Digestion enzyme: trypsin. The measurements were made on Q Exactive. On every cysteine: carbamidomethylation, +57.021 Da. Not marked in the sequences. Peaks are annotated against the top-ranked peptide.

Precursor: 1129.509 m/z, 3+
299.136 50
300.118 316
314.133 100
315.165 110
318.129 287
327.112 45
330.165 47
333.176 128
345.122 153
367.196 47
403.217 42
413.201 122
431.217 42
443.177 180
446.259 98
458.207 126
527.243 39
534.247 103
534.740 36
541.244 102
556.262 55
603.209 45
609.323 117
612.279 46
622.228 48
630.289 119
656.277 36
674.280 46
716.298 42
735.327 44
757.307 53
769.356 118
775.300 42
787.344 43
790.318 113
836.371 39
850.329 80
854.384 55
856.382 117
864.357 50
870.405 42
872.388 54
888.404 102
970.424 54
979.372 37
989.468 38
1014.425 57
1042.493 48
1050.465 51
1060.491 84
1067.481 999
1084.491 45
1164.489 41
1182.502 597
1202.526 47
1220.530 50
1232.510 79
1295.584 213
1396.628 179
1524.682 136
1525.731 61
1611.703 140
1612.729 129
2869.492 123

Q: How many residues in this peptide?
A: 31 residues long.

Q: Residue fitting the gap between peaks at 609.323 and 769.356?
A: Between the peaks lies a gap of 160.033, matching cysteine (C) with carbamidomethylation, for which the residue mass is 160.031.

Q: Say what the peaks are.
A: {"1067.481": "y9", "1182.502": "y10", "300.118": "b3-18", "318.129": "b3", "1295.584": "y11", "443.177": "int PTDE", "1396.628": "y12", "345.122": "int PSC", "1611.703": "y15", "1524.682": "y14", "333.176": "y3", "458.207": "int LPSC", "413.201": "b4-18", "630.289": "int PSCITA", "769.356": "y6", "609.323": "y5", "856.382": "y7", "315.165": "y3-18", "534.247": "y9^2+", "888.404": "b8", "314.133": "int PTD", "446.259": "y4", "1060.491": "b10", "854.384": "y16-17^2+", "556.262": "int PTDEL", "970.424": "y8", "757.307": "b7-18", "1050.465": "y9-17", "299.136": "int PNS", "1220.530": "b11", "622.228": "int PNSCY", "1042.493": "b10-18", "330.165": "int DTL", "1202.526": "b11-18", "327.112": "int PSC-18", "403.217": "a4", "431.217": "b4", "870.405": "b8-18", "1164.489": "y10-18", "989.468": "b9"}

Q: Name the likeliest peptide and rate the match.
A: TDTLPSCITACPTDELSGATIDPNSCYIEGK - high, 99%